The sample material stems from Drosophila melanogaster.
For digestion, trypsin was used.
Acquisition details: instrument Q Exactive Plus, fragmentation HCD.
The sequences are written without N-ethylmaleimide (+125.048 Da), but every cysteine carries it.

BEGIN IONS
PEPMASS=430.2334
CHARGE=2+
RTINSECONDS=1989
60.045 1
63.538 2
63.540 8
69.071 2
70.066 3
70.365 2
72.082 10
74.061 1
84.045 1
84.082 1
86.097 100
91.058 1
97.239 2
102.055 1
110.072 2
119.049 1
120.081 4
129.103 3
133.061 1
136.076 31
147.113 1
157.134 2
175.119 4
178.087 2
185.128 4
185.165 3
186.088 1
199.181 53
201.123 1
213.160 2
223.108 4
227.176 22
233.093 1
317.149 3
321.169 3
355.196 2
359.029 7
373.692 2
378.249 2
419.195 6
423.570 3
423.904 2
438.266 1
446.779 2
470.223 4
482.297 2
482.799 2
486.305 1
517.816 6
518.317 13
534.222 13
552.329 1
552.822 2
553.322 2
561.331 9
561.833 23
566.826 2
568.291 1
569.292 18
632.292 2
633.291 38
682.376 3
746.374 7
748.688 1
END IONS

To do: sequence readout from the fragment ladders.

Since the precursor at m/z 430.2334 has charge 2+, its neutral mass is 858.452 Da.

y ions, from the C-terminus, starting at water plus a proton (19.018):
y1 185.128: +166.110 = R(+10.01)
y3 419.195: +234.067 = maybe M(+15.99) + S; order not shown
y4 534.222: +115.027 = D
y5 633.291: +99.069 = V
y6 746.374: +113.083 = L/I
Mass difference, last y ion to MH+: 113.09 = L/I

These steps get as far as LLVD<234.067>R(+10), leaving the gaps open. L = Leu or Ile.

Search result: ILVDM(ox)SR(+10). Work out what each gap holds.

234.067 = M(ox)S (calculated 234.067)
Total: 858.451 Da calculated, 858.452 Da from the precursor.

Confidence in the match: secure, 98%
Labelled peaks:
| m/z | ion |
|---|---|
| 60.045 | imm(S) |
| 72.082 | imm(V) |
| 86.097 | imm(L/I) |
| 185.128 | y1 |
| 185.165 | internal-LV-CO |
| 199.181 | a2 |
| 213.160 | internal-LV |
| 227.176 | b2 |
| 317.149 | y5++ |
| 355.196 | y3-CH4SO |
| 373.692 | y6++ |
| 419.195 | y3 |
| 470.223 | y4-CH4SO |
| 534.222 | y4 |
| 569.292 | y5-CH4SO |
| 633.291 | y5 |
| 682.376 | y6-CH4SO |
| 746.374 | y6 |